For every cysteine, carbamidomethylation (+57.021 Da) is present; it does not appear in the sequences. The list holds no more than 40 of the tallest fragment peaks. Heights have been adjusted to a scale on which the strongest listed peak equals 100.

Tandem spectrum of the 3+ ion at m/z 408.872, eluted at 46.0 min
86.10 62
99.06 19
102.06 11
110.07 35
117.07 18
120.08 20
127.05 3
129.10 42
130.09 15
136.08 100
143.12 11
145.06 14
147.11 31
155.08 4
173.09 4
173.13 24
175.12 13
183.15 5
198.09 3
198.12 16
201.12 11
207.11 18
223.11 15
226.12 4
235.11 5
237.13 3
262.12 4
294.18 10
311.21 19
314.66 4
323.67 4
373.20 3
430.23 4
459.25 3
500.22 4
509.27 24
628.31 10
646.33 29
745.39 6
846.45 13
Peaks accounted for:
| m/z | ion |
|---|---|
| 147.11 | y1 +K |
| 294.18 | y2 +F |
| 509.27 | y5 +TGG |
| 646.33 | y6 +H |
| 323.67 | y6++ |
| 745.39 | y7 +V |
| 373.20 | y7++ |
| 846.45 | y8 +T |
| 459.25 | y9++ +A |
| 145.06 | b2 +GS |
| 129.10 | y1-H2O |
| 130.09 | y1-NH3 |
| 628.31 | y6-H2O |
| 314.66 | y6-H2O++ |
| 127.05 | b2-H2O |
| 117.07 | a2 |
| 155.08 | AT-H2O internal |
| 173.09 | AT internal |
| 173.13 | TV-CO internal |
| 201.12 | TV internal |
| 207.11 | YA-CO internal |
| 235.11 | YA internal |
| 237.13 | VH internal |
| 262.12 | GGF internal |
| 110.07 | imm(H) |
| 120.08 | imm(F) |
| 136.08 | imm(Y) |
Peptide candidates: {"GSYATVHTGGFK": 0.99}
Elemental formula: C55H81N15O17
Explained intensity: 71%
Protein: RNA helicase (PBANKA_0306800, A0A509AEV0)
Protein positions: 51-62
Residues the ladder does not order: G1-S2, T8-G10

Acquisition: Protease for the digest: trypsin. The peptides were measured on Q Exactive Plus.